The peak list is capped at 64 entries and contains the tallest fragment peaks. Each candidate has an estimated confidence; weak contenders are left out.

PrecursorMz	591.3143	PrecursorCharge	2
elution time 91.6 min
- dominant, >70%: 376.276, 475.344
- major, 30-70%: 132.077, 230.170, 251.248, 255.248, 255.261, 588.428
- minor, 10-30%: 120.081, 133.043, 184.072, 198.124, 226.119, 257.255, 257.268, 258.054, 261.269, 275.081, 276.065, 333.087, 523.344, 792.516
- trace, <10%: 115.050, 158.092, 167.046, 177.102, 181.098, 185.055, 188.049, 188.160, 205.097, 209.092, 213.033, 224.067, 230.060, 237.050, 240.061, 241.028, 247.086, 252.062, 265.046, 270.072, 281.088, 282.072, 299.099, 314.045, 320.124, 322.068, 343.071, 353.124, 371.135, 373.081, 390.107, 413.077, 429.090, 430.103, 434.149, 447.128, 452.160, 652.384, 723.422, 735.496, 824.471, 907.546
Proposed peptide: NC[Carbamidomethyl]DGFLVK[TMT6plex]
Estimated confidence: 99%
Mods: carbamidomethylation on C2 and a TMT 6/10/11-plex tag on K8; Chemical formula: C49[13C]4H85N12[15N]O15S; Theoretical neutral mass: 1180.6113 Da; Precursor error: +2.3 ppm; Intensity explained: 45%; Cleavages seen: 6 of 7; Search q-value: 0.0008; From protein: aconitate hydratase (A0A3Q2DEW0); Organism: Cyprinodon variegatus; Precursor neutral mass: 1180.614 Da
Fragment annotation: 120.081 (Imm-F) | 133.043 (Imm-C(cam)) | 230.170 (intact tag) | 247.086 (a2) | 258.054 (b2-NH3) | 275.081 (b2) | 320.124 (internal DGF) | 333.087 (internal C[Carbamidomethyl]DG) | 373.081 (b3-NH3) | 376.276 (y1) | 390.107 (b3) | 430.103 (b4-NH3) | 447.128 (b4) | 475.344 (y2) | 588.428 (y3) | 735.496 (y4) | 792.516 (y5) | 907.546 (y6)

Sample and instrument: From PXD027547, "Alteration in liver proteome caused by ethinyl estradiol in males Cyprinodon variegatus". The sample was prepared from Cyprinodon variegatus. The sample: run type: fraction series; material: liver; sex: male; TMT mix: 5 ethinyl estradiol 100 ng/L pools and 5 solvent control (DMSO) pools; time: 7 days exposure. The proteins were cleaved with trypsin. For these measurements the instrument was LTQ Orbitrap Elite.